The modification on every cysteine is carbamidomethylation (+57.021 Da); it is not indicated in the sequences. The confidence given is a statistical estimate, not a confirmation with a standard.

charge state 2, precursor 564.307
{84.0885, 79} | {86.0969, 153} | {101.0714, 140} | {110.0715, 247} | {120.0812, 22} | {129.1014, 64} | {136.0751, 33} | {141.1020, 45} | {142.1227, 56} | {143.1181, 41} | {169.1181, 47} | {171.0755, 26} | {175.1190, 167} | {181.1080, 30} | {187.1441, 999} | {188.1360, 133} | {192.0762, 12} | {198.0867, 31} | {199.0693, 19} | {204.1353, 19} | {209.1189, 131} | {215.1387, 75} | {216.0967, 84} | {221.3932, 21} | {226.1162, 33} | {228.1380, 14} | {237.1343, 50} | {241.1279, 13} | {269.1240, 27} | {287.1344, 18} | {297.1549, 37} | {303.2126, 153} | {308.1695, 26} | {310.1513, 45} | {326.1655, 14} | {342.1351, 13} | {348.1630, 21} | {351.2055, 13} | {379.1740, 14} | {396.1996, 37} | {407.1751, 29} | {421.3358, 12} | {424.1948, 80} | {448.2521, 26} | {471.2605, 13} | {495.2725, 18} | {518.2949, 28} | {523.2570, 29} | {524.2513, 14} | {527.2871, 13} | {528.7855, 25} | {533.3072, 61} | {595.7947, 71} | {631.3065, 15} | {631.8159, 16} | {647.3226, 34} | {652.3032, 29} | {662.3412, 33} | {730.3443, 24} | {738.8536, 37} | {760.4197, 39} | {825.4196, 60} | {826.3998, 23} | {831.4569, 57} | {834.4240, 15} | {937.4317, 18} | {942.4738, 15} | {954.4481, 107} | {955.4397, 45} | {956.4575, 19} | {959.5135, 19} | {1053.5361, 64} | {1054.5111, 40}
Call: APQALETLER (good, 90%)
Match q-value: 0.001 | Species: Streptococcus pneumoniae | Order taken from the database: L5-E6, T7-E9
Ion assignments:
175.12 y1
86.10 imm(L/I)
101.07 imm(Q)
831.46 y7
141.10 a2
760.42 y6
297.15 b3
518.29 y4
528.79 y9^2
959.51 y8
287.13 y2-17
471.26 y8-18^2

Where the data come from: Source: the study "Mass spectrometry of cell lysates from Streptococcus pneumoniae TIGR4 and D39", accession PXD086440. Organisms in this study: Streptococcus pneumoniae TIGR4 and Streptococcus pneumoniae D39. The sample: strain: D39; genotype: wild type; material: cell lysate; extract: size-exclusion fractions 4-5, >10 kDa, SDS-PAGE band. Proteins were subjected to digestion with trypsin. Spectrometer: Q Exactive HF.